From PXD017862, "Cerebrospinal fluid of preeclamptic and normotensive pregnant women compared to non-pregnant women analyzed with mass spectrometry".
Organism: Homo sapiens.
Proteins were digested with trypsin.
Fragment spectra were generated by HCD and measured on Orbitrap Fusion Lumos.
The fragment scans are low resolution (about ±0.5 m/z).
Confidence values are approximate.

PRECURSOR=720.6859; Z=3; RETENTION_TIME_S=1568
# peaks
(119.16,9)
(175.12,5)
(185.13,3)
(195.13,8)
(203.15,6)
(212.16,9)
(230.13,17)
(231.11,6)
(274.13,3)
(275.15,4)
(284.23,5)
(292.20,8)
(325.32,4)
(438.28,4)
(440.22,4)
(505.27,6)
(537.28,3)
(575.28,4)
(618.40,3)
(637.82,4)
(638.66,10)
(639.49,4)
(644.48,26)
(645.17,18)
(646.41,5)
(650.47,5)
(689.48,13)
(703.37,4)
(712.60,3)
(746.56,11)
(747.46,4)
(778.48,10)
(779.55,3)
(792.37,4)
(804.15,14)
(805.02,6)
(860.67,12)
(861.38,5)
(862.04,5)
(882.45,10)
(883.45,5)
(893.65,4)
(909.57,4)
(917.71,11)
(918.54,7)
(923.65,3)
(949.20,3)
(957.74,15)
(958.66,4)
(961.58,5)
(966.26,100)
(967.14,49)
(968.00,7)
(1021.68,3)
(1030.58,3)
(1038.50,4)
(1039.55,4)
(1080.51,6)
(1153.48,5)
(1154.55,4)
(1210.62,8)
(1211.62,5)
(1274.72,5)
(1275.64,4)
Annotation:
  175.12 y1 +R
  650.47 y5
  778.48 y6 +Q
  893.65 y7 +D
  1030.58 y8 +H
  1274.72 y10 +PF
  637.82 y10^2
  689.48 y11^2 +C
  746.56 y12^2 +N
  804.15 y13^2 +D
  860.67 y14^2 +L
  917.71 y15^2 +N
  966.26 y16^2 +P
  644.48 y16^3
  230.13 b2 +TQ
  212.16 b2-H2O
  537.28 b5-NH3
  638.66 y16-H2O^3 or y16-NH3^3
  779.55 y6 isotope
  1275.64 y10 isotope
Likeliest peptide: TQPNLDNCPFHDQPHLKR
ID confidence: secure
Chemical formula: C93H142N30O28S
Theoretical neutral mass: 2159.0331 Da
Precursor mass error: +1.3 ppm
Bonds covered: 12 of 17
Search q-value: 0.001
Protein match: Cystatin-C (CST3, P01034)
Residues: 102-119
Organism: Homo sapiens
Measured neutral mass: 2159.036 Da